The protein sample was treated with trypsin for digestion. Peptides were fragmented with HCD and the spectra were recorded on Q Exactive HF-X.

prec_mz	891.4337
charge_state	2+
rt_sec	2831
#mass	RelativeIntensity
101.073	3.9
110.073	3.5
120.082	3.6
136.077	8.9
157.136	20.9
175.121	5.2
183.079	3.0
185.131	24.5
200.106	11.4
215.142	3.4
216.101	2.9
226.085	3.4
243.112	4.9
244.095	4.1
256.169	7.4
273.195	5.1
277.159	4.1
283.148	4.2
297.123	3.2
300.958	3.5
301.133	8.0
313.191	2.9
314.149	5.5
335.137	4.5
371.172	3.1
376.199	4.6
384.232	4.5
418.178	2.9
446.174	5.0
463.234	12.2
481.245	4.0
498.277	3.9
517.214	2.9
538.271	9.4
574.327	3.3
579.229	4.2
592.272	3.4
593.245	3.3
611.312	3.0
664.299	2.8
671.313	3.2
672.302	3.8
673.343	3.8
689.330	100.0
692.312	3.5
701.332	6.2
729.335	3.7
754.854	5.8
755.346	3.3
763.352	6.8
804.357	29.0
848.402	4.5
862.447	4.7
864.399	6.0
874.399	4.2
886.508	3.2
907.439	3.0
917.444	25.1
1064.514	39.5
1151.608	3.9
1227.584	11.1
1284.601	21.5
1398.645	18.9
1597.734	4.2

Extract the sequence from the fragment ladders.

Since the precursor at m/z 891.4337 has charge 2+, its neutral mass is 1780.853 Da.

y series from the C-terminal end, starting value H2O + H+ (19.018):
y1 175.121: +156.103 = R
y3 376.199: +201.078 = possibly N + S (order not shown)
y4 463.234: +87.035 = S
y5 592.272: +129.038 = E
y6 689.330: +97.058 = P
y7 804.357: +115.027 = D
y8 917.444: +113.087 = L/I
y9 1064.514: +147.070 = F
y10 1227.584: +163.070 = Y
y11 1284.601: +57.017 = G
y12 1398.645: +114.044 = N
y14 1597.734: +199.089 = possibly A + Q (order not shown)
Mass difference, last y ion to MH+: 184.13 = possibly A + L/I (order not shown)

b series, read from the N-terminus, beginning at a proton (1.007):
b2 185.131: +184.124 = possibly A + L/I (order not shown)
b3 256.169: +71.038 = A
b4 384.232: +128.063 = Q
b5 498.277: +114.045 = N

That gives {184.124}AQNGYFLDPES{201.078}R; these steps do not settle the rest. Mass does not tell L from I, so L stands for either.

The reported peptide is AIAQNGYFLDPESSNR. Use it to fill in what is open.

The gap of 184.124 is AI, calculated 184.121.
The gap of 201.078 is SN, calculated 201.075.
Its calculated mass is 1780.838 Da, and the precursor gives 1780.853.

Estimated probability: 0.99
Identified fragments: 175.121: y1 +R, 376.199: y3 +SN, 463.234: y4 +S, 592.272: y5 +E, 689.330: y6 +P, 804.357: y7 +D, 917.444: y8 +L, 1064.514: y9 +F, 1227.584: y10 +Y, 1284.601: y11 +G, 1398.645: y12 +N, 1597.734: y14 +AQ, 185.131: b2 +AI, 256.169: b3 +A, 384.232: b4 +Q, 498.277: b5 +N, 671.313: y6-H2O, 672.302: y6-NH3, 754.854: y13-H2O 2+, 755.346: y13-NH3 2+, 481.245: b5-NH3, 538.271: b6-NH3, 701.332: b7-NH3, 848.402: b8-NH3, 157.136: a2, 200.106: internal AQ, 243.112: internal QN, 313.191: internal IAQ, 314.149: internal AQN, 335.137: internal NGY, 371.172: internal AQNG, 101.073: imm(Q), 120.082: imm(F), 136.077: imm(Y)